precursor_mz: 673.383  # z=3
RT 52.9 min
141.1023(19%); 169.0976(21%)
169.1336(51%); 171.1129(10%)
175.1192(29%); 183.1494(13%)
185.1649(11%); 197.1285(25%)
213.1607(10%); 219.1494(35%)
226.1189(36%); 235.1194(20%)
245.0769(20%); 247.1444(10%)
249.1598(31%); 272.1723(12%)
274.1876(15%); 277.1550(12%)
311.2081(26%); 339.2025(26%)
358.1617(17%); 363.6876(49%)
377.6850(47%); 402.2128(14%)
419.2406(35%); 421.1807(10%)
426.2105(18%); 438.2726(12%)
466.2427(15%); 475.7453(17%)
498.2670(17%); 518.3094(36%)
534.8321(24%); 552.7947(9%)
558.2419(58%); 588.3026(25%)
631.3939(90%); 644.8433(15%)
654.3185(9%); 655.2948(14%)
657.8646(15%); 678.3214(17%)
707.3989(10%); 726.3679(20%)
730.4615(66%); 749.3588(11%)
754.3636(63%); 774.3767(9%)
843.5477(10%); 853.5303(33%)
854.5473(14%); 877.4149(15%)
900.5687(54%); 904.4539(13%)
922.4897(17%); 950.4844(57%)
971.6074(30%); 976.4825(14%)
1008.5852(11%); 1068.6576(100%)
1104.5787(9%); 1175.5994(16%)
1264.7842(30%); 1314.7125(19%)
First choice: PHADHPVPVPAGLVLVPFR, 99%
PTMs: none; Chemical formula: C96H148N26O22; Monoisotopic mass: 2017.1262 Da; Species: Frankia alni; Observed mass: 2017.127 Da; Cleavage: one end was not made by the enzyme; Residues the ladder does not order: P1-H2, A3-D4, P17-F18
Interpreted peaks:
141.1023 int. PA-CO
169.0976 int. PA
169.1336 int. PV-CO
171.1129 int. GL
175.1192 y1
185.1649 int. LV-CO
197.1285 int. PV
213.1607 int. LV
226.1189 int. PAG
235.1194 b2
339.2025 int. PAGL
377.6850 b7²⁺
402.2128 y3-NH3
419.2406 y3
421.1807 b4
426.2105 b8²⁺
438.2726 int. PAGLV
475.7453 b9²⁺
518.3094 y4
534.8321 y10²⁺
558.2419 b5
588.3026 b12²⁺
631.3939 y5
644.8433 b13²⁺
655.2948 b6
726.3679 a7
730.4615 y6
754.3636 b7
843.5477 y7
900.5687 y8
922.4897 a9
950.4844 b9
971.6074 y9
1068.6576 y10
1175.5994 b12
1264.7842 y12

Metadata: Source species: Frankia alni ACN14a. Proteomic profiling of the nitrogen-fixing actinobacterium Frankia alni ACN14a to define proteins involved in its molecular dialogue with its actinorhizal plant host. Experimental condition: strain: ACN14a. Digestion: trypsin. These spectra were measured on Q Exactive.